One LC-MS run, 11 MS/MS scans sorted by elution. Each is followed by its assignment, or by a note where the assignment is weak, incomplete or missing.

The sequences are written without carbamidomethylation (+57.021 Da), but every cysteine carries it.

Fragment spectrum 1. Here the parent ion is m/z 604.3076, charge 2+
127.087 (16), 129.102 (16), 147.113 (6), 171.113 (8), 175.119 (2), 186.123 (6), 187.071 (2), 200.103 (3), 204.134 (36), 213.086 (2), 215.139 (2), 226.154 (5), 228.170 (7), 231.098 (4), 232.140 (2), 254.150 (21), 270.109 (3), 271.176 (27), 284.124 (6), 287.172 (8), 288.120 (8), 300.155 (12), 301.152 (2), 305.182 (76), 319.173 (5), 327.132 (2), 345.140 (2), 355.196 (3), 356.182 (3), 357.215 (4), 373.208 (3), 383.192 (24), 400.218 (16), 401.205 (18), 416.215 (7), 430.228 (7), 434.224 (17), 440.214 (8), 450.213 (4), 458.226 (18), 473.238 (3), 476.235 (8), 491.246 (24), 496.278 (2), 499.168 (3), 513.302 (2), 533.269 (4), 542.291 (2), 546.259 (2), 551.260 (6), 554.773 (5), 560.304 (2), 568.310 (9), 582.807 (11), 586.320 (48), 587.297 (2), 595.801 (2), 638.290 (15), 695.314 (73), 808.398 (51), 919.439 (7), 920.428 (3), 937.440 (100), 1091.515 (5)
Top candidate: VK[Carbamyl]EIGSTMSGR 0.90
Fragment ions:
  171.113 int. IG
  175.119 y(1)
  232.140 y(2)
  254.150 b(2)-NH3
  271.176 b(2)
  300.155 int. EIG
  301.152 int. K[Carbamyl]E
  319.173 y(3)
  383.192 b(3)-NH3
  400.218 b(3)
  450.213 y(4)
  496.278 b(4)-NH3
  513.302 b(4)
  546.259 y(10)-NH3^2
  551.260 y(5)
  554.773 y(10)^2
  595.801 prec-NH3^2
  638.290 y(6)
  695.314 y(7)
  808.398 y(8)
  937.440 y(9)
  1091.515 y(10)-NH3

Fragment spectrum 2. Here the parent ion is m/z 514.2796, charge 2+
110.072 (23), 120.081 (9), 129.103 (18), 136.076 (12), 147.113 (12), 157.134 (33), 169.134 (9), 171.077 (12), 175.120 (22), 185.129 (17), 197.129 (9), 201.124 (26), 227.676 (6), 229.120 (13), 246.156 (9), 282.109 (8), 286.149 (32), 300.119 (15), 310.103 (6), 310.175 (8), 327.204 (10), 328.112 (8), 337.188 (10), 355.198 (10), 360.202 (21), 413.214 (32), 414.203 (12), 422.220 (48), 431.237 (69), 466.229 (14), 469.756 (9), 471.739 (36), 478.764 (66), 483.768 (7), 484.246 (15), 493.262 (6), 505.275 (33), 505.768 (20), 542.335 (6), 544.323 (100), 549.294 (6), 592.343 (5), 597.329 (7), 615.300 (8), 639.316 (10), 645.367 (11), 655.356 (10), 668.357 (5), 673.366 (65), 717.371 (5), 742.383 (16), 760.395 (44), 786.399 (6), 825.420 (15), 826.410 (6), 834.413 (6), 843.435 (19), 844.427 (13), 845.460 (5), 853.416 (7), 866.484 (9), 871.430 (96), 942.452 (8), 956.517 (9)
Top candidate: ALT[Dehydrated]SELANAR 0.85; ALTS[Dehydrated]ELANAR 0.05
Too few site-determining ions to place the modification firmly.
Fragment ions for the leading candidate:
  157.134 a(2)
  169.134 int. LT[Dehydrated]-CO
  171.077 int. T[Dehydrated]S
  175.120 y(1)
  185.129 b(2)
  197.129 int. LT[Dehydrated]
  246.156 y(2)
  282.109 int. T[Dehydrated]SE-H2O
  300.119 int. T[Dehydrated]SE
  327.204 a(4)
  337.188 y(6)^2
  355.198 b(4)
  360.202 y(3)
  413.214 y(8)-H2O^2
  422.220 y(8)^2
  431.237 y(4)
  466.229 b(5)-H2O
  469.756 y(9)-H2O^2
  478.764 y(9)^2
  484.246 b(5)
  505.275 prec-H2O^2
  505.768 prec-NH3^2
  544.323 y(5)
  597.329 b(6)
  655.356 y(6)-H2O
  668.357 b(7)
  673.366 y(6)
  742.383 y(7)-H2O
  760.395 y(7)
  825.420 y(8)-H2O
  826.410 y(8)-NH3
  843.435 y(8)
  956.517 y(9)

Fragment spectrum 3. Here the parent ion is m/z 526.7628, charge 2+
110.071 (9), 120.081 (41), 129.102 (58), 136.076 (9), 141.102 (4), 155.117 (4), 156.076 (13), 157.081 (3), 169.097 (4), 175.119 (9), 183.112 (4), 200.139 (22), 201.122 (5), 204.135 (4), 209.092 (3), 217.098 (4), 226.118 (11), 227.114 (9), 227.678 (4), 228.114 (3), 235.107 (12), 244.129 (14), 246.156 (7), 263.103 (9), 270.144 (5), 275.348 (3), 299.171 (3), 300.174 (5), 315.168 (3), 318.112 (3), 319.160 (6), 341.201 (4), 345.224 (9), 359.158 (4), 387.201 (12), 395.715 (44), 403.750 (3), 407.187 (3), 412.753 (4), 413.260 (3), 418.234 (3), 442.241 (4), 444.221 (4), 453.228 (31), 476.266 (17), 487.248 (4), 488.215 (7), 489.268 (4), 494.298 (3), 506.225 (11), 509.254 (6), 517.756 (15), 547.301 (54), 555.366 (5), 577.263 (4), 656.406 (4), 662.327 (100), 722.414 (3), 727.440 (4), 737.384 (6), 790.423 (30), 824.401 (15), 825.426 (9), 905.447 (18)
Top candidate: FDKDAMVAR 0.99
Fragment ions:
  120.081 imm(F)
  175.119 y(1)
  235.107 a(2)
  244.129 int. DK
  246.156 y(2)
  263.103 b(2)
  315.168 int. KDA
  318.112 int. DAM
  345.224 y(3)
  359.158 int. DKD
  387.201 y(7)-NH3^2
  395.715 y(7)^2
  444.221 y(8)-H2O^2
  453.228 y(8)^2
  476.266 y(4)
  488.215 b(4)-H2O
  506.225 b(4)
  517.756 prec-H2O^2
  547.301 y(5)
  577.263 b(5)
  662.327 y(6)
  790.423 y(7)
  905.447 y(8)

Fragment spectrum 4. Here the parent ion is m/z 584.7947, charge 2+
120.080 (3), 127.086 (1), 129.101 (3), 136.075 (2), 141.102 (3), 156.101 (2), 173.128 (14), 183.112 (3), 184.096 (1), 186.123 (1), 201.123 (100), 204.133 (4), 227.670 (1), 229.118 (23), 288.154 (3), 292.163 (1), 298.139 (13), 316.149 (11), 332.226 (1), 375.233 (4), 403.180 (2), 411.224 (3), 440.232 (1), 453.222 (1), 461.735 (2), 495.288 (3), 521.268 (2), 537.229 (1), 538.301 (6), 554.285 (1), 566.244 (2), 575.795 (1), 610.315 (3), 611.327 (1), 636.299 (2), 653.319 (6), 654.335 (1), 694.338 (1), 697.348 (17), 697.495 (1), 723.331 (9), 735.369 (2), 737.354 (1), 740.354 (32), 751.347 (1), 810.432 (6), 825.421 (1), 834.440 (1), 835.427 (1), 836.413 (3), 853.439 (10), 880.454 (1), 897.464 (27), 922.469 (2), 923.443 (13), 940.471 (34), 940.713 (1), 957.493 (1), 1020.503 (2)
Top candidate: DISLSDYK[Carbamyl]GK 0.90
Fragment ions:
  129.101 y(1)-H2O
  136.075 imm(Y)
  186.123 y(2)-H2O
  201.123 a(2)
  204.133 y(2)
  229.118 b(2)
  288.154 a(3)
  298.139 b(3)-H2O
  316.149 b(3)
  375.233 y(3)
  403.180 int. SLSD
  411.224 b(4)-H2O
  461.735 y(8)-H2O^2
  521.268 y(4)-NH3
  537.229 int. SDYK[Carbamyl]
  538.301 y(4)
  636.299 y(5)-NH3
  653.319 y(5)
  723.331 y(6)-NH3
  740.354 y(6)
  835.427 y(7)-H2O
  836.413 y(7)-NH3
  853.439 y(7)
  923.443 y(8)-NH3
  940.471 y(8)

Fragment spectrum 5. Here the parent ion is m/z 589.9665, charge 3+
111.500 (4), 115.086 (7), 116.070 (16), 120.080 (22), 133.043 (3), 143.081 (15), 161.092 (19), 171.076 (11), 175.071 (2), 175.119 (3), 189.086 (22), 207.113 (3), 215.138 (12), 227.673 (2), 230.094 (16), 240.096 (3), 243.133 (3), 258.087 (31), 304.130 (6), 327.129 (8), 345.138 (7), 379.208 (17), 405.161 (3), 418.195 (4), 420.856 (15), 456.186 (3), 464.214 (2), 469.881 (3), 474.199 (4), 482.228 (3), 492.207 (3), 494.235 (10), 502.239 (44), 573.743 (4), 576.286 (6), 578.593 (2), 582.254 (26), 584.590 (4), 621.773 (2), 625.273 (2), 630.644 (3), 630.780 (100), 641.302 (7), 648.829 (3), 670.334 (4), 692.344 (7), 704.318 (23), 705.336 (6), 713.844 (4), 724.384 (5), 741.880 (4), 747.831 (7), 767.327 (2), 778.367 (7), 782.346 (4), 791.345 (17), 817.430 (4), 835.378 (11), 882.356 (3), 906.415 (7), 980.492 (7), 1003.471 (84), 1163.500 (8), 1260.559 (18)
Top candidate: EIVSGMK[Carbamyl]YIQHTYR 0.25; [Carbamyl]-EIVSGMKYIQHTYR 0.05
Too few site-determining ions to place the modification firmly.
Fragment ions for the leading candidate:
  175.119 y(1)
  215.138 a(2)
  243.133 b(2)
  576.286 y(4)
  670.334 y(10)^2
  705.336 y(11)-NH3^2
  713.844 y(11)^2
  817.430 y(6)
  980.492 y(7)

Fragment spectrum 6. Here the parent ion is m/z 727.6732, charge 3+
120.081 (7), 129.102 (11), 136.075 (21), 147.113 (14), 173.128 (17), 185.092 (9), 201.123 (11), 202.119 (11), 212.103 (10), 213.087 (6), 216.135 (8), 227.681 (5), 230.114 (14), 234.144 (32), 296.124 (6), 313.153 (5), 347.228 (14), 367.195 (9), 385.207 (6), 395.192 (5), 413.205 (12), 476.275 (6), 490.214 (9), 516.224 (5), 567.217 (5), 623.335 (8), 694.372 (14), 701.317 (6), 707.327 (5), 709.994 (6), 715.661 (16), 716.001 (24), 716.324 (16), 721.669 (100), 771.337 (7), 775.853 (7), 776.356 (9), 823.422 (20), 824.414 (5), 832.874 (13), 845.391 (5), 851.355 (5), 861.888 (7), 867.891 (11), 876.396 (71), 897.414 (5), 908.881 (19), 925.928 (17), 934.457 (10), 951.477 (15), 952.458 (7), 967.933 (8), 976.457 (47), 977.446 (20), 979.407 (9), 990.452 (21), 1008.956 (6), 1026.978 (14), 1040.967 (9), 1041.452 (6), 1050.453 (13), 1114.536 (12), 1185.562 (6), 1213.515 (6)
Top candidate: unknown

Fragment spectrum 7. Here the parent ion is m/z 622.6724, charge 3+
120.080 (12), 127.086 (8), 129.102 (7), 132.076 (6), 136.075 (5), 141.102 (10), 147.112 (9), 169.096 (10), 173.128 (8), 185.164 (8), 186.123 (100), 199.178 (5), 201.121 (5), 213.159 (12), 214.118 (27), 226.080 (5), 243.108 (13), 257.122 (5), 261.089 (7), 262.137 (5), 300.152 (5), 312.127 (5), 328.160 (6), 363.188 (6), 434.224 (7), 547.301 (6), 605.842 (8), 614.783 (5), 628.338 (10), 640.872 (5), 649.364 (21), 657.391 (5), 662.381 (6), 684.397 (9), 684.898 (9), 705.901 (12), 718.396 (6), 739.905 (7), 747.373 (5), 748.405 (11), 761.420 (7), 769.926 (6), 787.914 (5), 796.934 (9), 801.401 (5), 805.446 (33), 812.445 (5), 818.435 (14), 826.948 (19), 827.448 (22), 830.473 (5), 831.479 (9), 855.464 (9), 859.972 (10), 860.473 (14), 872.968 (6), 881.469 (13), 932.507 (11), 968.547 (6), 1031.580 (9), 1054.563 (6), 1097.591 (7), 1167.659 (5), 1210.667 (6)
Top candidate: NVNQSLLELHK[Carbamyl]LATDK 0.90
Fragment ions:
  129.102 y(1)-H2O
  147.112 y(1)
  173.128 int. SL-CO
  186.123 a(2)
  201.121 int. SL
  214.118 b(2)
  243.108 int. NQ
  262.137 y(2)
  328.160 b(3)
  363.188 y(3)
  434.224 y(4)
  547.301 y(5)
  605.842 y(10)^2
  662.381 y(11)^2
  705.901 y(12)^2
  761.420 y(13)-NH3^2
  769.926 y(13)^2
  818.435 y(14)-NH3^2
  826.948 y(14)^2
  827.448 y(14)^2 M+1
  855.464 y(7)
  968.547 y(8)
  1097.591 y(9)
  1210.667 y(10)

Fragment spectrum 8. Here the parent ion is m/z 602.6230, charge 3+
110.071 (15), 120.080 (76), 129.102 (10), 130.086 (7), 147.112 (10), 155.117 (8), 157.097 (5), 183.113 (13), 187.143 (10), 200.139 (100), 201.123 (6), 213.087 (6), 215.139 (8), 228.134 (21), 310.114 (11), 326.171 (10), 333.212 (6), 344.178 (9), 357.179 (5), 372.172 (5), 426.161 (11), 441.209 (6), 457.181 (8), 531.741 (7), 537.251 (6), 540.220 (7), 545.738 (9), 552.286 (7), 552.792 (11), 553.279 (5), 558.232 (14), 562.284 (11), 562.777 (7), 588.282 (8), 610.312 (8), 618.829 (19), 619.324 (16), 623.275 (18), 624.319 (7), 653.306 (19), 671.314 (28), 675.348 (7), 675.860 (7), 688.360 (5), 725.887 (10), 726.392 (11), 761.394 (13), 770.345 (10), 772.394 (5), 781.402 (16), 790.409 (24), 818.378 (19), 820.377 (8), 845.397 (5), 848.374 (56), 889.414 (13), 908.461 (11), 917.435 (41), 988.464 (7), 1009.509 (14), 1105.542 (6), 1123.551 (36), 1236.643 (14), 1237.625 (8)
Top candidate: DGHFTLFAPT[Dehydrated]NEAFEK 0.45; DGHFTLFAPTNE[Dehydrated]AFEK 0.20; DGHFTLFAPTNEAFE[Dehydrated]K 0.20
Too few site-determining ions to place the modification firmly.
Fragment ions for the leading candidate:
  110.071 imm(H)
  120.080 imm(F)
  129.102 y(1)-H2O
  130.086 y(1)-NH3
  147.112 y(1)
  310.114 b(3)
  457.181 b(4)
  540.220 b(5)-H2O
  558.232 b(5)
  653.306 b(6)-H2O
  671.314 b(6)
  675.348 y(12)^2
  818.378 b(7)
  820.377 y(7)
  889.414 b(8)
  917.435 y(8)
  988.464 y(9)

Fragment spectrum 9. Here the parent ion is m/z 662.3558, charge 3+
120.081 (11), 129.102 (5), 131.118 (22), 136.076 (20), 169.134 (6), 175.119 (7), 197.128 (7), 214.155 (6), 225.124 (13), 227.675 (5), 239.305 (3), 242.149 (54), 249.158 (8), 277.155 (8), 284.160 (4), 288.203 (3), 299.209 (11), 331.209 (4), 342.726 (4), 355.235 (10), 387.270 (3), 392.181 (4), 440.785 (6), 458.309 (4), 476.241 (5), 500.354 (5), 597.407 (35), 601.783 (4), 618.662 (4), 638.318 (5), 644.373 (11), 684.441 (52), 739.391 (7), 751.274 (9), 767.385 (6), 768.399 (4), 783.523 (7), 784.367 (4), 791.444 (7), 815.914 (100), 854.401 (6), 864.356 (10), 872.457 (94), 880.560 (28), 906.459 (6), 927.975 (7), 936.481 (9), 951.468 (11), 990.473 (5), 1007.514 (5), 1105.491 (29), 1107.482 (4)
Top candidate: LQLPNCIEDPVSPIVLR plus a sodium ion in place of a proton (+21.982 Da), site not determined 0.90
Fragment ions:
  169.134 int. PV-CO
  175.119 y(1)
  197.128 int. PV
  214.155 a(2)
  225.124 b(2)-NH3
  242.149 b(2)
  284.160 int. PVS
  288.203 y(2)
  299.209 y(5)^2
  342.726 y(6)^2
  355.235 b(3)
  387.270 y(3)
  440.785 y(8)^2
  500.354 y(4)
  597.407 y(5)
  684.441 y(6)
  767.385 y(13)^2
  815.914 y(14)^2
  872.457 y(15)^2
  880.560 y(8)
  927.975 y(16)-NH3^2
  936.481 y(16)^2
  990.473 b(8)
  1105.491 b(9)

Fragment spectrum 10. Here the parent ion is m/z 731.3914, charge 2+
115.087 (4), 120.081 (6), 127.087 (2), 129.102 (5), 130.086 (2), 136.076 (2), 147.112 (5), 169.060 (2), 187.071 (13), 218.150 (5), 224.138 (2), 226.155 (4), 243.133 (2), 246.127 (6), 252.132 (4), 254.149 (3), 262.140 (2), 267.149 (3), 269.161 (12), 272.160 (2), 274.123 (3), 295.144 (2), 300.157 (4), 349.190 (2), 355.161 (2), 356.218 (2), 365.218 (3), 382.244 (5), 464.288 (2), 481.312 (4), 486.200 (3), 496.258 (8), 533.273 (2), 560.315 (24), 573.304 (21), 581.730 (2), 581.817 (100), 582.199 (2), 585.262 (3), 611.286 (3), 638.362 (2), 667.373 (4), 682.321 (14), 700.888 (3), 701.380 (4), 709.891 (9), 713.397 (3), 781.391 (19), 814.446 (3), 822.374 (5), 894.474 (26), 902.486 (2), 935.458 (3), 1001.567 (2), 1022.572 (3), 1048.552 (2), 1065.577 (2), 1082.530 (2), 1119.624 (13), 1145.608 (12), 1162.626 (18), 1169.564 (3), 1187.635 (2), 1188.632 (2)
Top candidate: EGIPK[Carbamyl]LVADFMAK 0.90
Fragment ions:
  120.081 imm(F)
  129.102 y(1)-H2O
  130.086 y(1)-NH3
  147.112 y(1)
  169.060 b(2)-H2O
  187.071 b(2)
  218.150 y(2)
  269.161 int. PK[Carbamyl]
  272.160 a(3)
  300.157 b(3)
  349.190 y(3)
  382.244 int. IPK[Carbamyl]
  481.312 int. PK[Carbamyl]LV
  496.258 y(4)
  573.304 y(10)-NH3^2
  581.817 y(10)^2
  611.286 y(5)
  638.362 y(11)^2
  667.373 int. PK[Carbamyl]LVAD
  682.321 y(6)
  781.391 y(7)
  894.474 y(8)
  1048.552 y(9)-NH3
  1065.577 y(9)
  1145.608 y(10)-NH3
  1162.626 y(10)

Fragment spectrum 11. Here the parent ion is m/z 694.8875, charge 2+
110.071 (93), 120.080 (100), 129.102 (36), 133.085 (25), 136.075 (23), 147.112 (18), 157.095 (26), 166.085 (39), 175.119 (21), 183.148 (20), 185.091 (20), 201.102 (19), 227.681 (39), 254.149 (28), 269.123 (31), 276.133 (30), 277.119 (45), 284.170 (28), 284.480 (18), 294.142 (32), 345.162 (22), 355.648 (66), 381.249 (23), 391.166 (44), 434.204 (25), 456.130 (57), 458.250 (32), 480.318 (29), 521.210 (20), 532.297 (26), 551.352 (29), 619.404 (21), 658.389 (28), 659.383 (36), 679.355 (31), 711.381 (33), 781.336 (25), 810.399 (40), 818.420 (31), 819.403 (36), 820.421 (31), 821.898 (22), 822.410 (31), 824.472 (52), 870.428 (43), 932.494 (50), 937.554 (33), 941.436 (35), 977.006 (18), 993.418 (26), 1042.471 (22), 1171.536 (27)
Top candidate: VGPLLACIIGTQF 0.99
Fragment ions:
  120.080 imm(F)
  129.102 a(2)
  157.095 b(2)
  166.085 y(1)
  254.149 b(3)
  276.133 y(2)-H2O
  277.119 y(2)-NH3
  294.142 y(2)
  381.249 int. GPLL
  434.204 y(4)-H2O
  480.318 b(5)
  551.352 b(6)
  711.381 b(7)
  824.472 b(8)
  937.554 b(9)

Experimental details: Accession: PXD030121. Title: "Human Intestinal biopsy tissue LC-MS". This one is from Homo sapiens. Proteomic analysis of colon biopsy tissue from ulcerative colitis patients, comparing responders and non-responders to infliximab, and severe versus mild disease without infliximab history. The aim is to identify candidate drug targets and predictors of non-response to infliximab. The sample: material: colon biopsy tissue; clinical group: severe ulcerative colitis; treatment: none (no infliximab history). For digestion, trypsin was used. Fragmentation was carried out by HCD, with Orbitrap Exploris 480 as the instrument.